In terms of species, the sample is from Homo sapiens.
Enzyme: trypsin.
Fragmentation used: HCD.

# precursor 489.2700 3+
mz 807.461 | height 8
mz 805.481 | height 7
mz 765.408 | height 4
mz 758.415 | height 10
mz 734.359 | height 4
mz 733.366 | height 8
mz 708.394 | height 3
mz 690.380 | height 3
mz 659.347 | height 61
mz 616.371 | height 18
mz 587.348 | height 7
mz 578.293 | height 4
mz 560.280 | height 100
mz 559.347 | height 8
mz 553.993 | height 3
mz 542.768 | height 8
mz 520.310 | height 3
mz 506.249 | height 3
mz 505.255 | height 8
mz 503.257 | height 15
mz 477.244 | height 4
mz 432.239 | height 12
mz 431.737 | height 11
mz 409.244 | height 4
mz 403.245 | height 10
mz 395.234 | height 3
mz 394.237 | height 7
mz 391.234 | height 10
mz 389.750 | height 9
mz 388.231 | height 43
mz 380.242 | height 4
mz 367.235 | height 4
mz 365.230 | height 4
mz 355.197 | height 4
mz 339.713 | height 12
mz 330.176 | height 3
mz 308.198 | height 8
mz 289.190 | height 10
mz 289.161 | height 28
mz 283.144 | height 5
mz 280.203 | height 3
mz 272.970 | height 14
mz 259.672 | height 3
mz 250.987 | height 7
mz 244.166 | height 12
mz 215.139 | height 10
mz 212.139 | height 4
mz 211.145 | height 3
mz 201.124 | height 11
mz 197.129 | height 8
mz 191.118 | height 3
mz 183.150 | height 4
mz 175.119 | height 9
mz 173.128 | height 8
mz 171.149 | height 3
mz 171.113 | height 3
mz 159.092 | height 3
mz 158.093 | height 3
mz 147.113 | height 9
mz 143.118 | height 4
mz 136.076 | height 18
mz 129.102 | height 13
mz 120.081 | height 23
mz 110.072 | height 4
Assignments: 175.119 = y1 +R; 289.161 = y3 +GG; 388.231 = y4 +V; 503.257 = y5 +D; 560.280 = y6 +G; 659.347 = y7 +V; 330.176 = y7^2+; 758.415 = y8 +V; 708.394 = b6; 807.461 = b7 +V; 158.093 = y1-NH3; 690.380 = b6-H2O; 173.128 = int. TV-CO; 183.150 = int. PI-CO; 197.129 = int. IT-H2O; 201.124 = int. TV; 211.145 = int. PI; 215.139 = int. IT; 308.198 = int. PPI; 409.244 = int. PPIT
Candidate sequences:
  [Acetyl]-EKPPITVVGDVGGR, near certain, 98%
PTMs: acetylation on the N-terminus; Chemical formula: C64H108N18O21; Theoretical neutral mass: 1464.7936 Da; Error: -3.7 ppm; Explained intensity: 52%; Bonds covered: 7 of 13; Neutral mass: 1464.788 Da